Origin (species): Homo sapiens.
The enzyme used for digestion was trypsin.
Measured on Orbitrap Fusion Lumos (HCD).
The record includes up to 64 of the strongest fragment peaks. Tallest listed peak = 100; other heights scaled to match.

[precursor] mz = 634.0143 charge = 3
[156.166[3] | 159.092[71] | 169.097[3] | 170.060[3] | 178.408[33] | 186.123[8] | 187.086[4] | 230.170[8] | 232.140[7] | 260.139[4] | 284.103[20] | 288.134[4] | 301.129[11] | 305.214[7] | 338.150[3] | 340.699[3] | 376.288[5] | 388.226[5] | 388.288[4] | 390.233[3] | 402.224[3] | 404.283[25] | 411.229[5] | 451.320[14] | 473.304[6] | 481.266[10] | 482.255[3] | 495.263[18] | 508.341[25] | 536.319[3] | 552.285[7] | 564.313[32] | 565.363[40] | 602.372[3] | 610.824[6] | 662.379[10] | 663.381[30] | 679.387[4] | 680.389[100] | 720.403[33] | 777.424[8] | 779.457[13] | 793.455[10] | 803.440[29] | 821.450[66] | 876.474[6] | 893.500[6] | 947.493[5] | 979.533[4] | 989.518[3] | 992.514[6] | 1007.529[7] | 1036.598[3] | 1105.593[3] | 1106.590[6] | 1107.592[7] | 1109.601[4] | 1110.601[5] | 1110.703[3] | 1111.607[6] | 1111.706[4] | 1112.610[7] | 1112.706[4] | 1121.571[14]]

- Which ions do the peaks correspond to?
  - 451.320: y1
- 508.341: y2
- 565.363: y3
- 680.389: y4
- 340.699: y4^2
- 779.457: y5
- 390.233: y5^2
- 893.500: y6
- 404.283: b1
- 564.313: b2
- 663.381: b3
- 720.403: b4
- 821.450: b5
- 1007.529: b6
- 1121.571: b7
- 662.379: y4-18
- 876.474: y6-17
- 803.440: b5-18
- 989.518: b6-18
- 376.288: a1
- 536.319: a2
- 793.455: a5
- 979.533: a6
- 260.139: int(TW-28)
- 288.134: int(TW)
- 301.129: int(WN)
- 159.092: W immonium
- 305.214: intact tag

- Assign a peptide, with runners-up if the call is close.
  [+304.2071]-VC[+57.0215]VGTWNVN[+0.9840]GGK[+304.2071]
How sure: 99%

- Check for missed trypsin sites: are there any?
  Count: 0.

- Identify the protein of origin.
  Synaptojanin-1 (SYNJ1, O43426), residues 535 to 546.